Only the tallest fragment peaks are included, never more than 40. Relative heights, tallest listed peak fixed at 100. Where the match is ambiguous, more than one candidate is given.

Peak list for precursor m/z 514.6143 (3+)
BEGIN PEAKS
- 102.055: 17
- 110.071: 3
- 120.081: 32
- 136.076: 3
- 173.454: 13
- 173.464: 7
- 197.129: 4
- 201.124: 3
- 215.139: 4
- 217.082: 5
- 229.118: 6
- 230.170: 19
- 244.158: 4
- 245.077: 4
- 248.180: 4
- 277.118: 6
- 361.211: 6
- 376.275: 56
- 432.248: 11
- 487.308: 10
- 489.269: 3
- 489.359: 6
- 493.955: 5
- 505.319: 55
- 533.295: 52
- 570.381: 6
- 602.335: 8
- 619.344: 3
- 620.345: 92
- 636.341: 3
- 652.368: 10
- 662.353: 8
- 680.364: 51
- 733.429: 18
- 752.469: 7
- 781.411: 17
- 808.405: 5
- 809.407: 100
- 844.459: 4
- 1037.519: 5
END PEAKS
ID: (tmt)-MATFEIDEK(tmt)
P(correct): 0.99
Calculated mass: 1540.8213 Da
Precursor mass error: -0.1 ppm
Matched intensity: 88%
Bonds covered: 8 of 8
Interpreted peaks: 102.055: immonium E, 120.081: immonium F, 201.124: int ID-CO, 217.082: int DE-CO, 229.118: int ID, 230.170: intact tag, 244.158: y2-H2O++, 245.077: int DE, 277.118: int FE, 361.211: b1, 376.275: y1, 432.248: b2, 487.308: y2-H2O, 505.319: y2, 533.295: b3, 602.335: y3-H2O, 620.345: y3, 652.368: a4, 662.353: b4-H2O, 680.364: b4, 733.429: y4, 781.411: a5, 809.407: b5, 844.459: y5-H2O, 1037.519: b7

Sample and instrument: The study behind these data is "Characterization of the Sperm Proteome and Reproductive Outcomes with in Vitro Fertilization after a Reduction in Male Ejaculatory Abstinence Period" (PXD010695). The sample originates from Homo sapiens. Digestion protease: trypsin. Recorded with HCD fragmentation (instrument: Orbitrap Fusion).